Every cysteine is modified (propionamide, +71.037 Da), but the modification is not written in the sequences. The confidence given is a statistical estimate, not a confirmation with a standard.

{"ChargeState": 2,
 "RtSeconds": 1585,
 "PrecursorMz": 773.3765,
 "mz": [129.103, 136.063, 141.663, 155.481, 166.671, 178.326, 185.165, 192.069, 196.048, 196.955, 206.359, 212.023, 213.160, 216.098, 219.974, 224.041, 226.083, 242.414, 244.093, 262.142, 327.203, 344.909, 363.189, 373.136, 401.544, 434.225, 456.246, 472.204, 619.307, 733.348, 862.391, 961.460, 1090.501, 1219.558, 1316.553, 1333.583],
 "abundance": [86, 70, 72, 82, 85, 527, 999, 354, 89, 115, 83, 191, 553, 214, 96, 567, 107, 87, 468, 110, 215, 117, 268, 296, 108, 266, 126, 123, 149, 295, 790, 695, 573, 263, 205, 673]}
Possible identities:
1) LVNEEVENNAATDK | secure, 99%
Formula: C63H104N18O27; Theoretical neutral mass: 1544.7318 Da; Precursor mass error: +4.3 ppm; Share of listed intensity explained: 71%; Bond coverage: 10 of 13; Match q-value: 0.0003; Order not fixed by the main ion series: L1-V2, N9-A10, D13-K14
Peak assignments: 129.10 (y1-H2O), 185.17 (a2), 213.16 (b2), 216.10 (internal NE-CO), 226.08 (internal NE-H2O), 244.09 (internal NE), 262.14 (y2), 327.20 (b3), 363.19 (y3), 373.14 (internal NEE), 434.23 (y4), 456.25 (b4), 472.20 (internal VNEE), 619.31 (y6), 733.35 (y7), 862.39 (y8), 961.46 (y9), 1090.50 (y10), 1316.55 (y12-NH3), 1333.58 (y12)

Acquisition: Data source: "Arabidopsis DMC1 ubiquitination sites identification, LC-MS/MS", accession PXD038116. Sample details: organism: Arabidopsis thaliana; material: recombinant DMC1 protein purified from Escherichia coli; treatment: in vitro ubiquitination assay. Enzyme used for proteolysis: trypsin. The mass spectrometer was Orbitrap Fusion Lumos.